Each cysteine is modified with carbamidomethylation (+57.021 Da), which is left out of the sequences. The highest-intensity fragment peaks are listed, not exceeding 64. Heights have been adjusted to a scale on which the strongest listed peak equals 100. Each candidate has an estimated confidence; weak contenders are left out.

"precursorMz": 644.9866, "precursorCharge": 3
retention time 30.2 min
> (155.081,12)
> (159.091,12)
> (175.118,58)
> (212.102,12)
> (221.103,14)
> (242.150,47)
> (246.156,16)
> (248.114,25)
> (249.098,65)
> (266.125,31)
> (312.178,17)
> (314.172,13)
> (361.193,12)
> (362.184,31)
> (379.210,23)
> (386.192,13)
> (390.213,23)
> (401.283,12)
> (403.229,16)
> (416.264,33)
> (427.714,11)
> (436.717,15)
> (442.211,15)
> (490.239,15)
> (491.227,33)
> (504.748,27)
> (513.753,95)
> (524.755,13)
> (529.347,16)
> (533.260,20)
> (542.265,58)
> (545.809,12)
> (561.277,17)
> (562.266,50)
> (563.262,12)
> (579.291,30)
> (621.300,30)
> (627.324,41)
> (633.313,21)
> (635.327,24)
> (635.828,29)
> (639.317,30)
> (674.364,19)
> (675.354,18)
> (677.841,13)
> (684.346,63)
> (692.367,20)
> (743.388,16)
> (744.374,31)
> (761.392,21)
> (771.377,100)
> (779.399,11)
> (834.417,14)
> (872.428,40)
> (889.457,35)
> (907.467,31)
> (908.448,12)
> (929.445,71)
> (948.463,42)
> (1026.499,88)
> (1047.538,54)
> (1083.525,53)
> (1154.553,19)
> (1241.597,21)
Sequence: QHLEALSAGPGTSGSHLDR
Confidence in the match: near certain, 99%
Mods: none
Molecular formula: C80H129N27O29
Theoretical neutral mass: 1931.9450 Da
Error: -3.6 ppm
Bond coverage: 14 of 18
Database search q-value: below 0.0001
Organism: Homo sapiens
Ion assignments: 771.377 -> y7 | 513.753 -> y10^2 | 1026.499 -> y10 | 929.445 -> y9 | 249.098 -> b2-17 | 684.346 -> y6 | 175.118 -> y1 | 542.265 -> y11^2 | 1083.525 -> y11 | 562.266 -> b5-17 | 627.324 -> y5 | 872.428 -> y8 | 889.457 -> b9-18 | 491.227 -> b4-17 | 266.125 -> b2 | 362.184 -> b3-17 | 907.467 -> b9 | 639.317 -> precursor-17^3 | 579.291 -> b5 | 621.300 -> y13^2 | 504.748 -> y10-18^2 | 248.114 -> b2-18 | 390.213 -> b7^2 | 379.210 -> b3 | 761.392 -> b7-18 | 1241.597 -> y13 | 692.367 -> b6 | 533.260 -> y11-18^2 | 674.364 -> b6-18 | 1154.553 -> y12 | 675.354 -> b6-17 | 561.277 -> b5-18 | 403.229 -> y3 | 490.239 -> b4-18 | 436.717 -> y8^2 | 834.417 -> y17^2 | 314.172 -> internal-LEA | 677.841 -> y14^2 | 386.192 -> y7^2 | 155.081 -> internal-GP | 212.102 -> internal-GPG | 427.714 -> y8-18^2 | 779.399 -> b7

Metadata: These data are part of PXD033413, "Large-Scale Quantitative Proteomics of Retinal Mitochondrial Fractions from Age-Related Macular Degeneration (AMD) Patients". Species of origin: Homo sapiens. The peptides come from proteins digested with trypsin. The peptides were measured on Orbitrap Fusion Lumos.